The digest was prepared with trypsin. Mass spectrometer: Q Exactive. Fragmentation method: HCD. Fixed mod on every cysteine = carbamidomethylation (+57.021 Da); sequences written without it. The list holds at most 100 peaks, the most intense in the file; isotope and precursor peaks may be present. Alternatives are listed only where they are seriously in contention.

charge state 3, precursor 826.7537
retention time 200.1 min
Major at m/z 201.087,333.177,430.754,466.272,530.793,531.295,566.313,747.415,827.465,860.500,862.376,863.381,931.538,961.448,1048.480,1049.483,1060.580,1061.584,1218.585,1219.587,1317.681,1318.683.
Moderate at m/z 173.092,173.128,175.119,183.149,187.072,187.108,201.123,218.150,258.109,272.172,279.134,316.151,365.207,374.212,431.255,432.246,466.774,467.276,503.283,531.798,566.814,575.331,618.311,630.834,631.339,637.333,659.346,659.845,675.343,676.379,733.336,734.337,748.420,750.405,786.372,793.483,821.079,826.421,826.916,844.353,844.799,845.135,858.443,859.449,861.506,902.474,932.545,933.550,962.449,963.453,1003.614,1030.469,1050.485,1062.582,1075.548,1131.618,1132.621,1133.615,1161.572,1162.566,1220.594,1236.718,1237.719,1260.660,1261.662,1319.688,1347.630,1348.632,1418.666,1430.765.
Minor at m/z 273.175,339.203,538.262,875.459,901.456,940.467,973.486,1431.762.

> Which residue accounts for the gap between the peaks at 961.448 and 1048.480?
Taking the difference yields 87.032, in agreement with serine (S), residue mass 87.032.

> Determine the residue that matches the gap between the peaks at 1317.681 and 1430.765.
They sit 113.084 apart, and that matches leucine or isoleucine (L/I) (residue mass 113.084).

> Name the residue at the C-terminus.
Lysine (K)

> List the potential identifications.
RSFALTALAEAEGISVEDDAVDAK
P(correct): 0.99

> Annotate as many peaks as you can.
y2 218.150, y3 333.177, y4 432.246, y5 503.283, y6 618.311, y7 733.336, y8 862.376, y9 961.448, y10 1048.480, y11 1161.572, y12 1218.585, y13 1347.630, y14 1418.666, b5 575.331, b6 676.379, b7 747.415, b7²⁺ 374.212, b8 860.500, b8²⁺ 430.754, b9 931.538, b9²⁺ 466.272, b10 1060.580, b10²⁺ 530.793, b11 1131.618, b11²⁺ 566.313, b12 1260.660, b12²⁺ 630.834, b13 1317.681, b13²⁺ 659.346, b14 1430.765, y2-NH3 201.123, y3-NH3 316.151, y10-H2O 1030.469, b7-H2O²⁺ 365.207, prec-NH3³⁺ 821.079, TA internal 173.092, EG internal 187.072, SV internal 187.108, AE internal 201.087, AEG internal 258.109, b8²⁺ isotope 431.255, b9²⁺ isotope 466.774, b9²⁺ 2nd isotope 467.276, b10²⁺ isotope 531.295, b10²⁺ 2nd isotope 531.798, b11²⁺ isotope 566.814, b12²⁺ isotope 631.339, b13²⁺ isotope 659.845, y7 isotope 734.337, b7 isotope 748.420, b8 isotope 861.506, y8 isotope 863.381, b9 isotope 932.545, b9 2nd isotope 933.550, y9 isotope 962.449, y9 2nd isotope 963.453, y10 isotope 1049.483, y10 2nd isotope 1050.485, b10 isotope 1061.584, b10 2nd isotope 1062.582, b11 isotope 1132.621, b11 2nd isotope 1133.615, y11 isotope 1162.566, y12 isotope 1219.587, y12 2nd isotope 1220.594, b12 isotope 1261.662, b13 isotope 1318.683, b13 2nd isotope 1319.688, y13 isotope 1348.632, b14 isotope 1431.762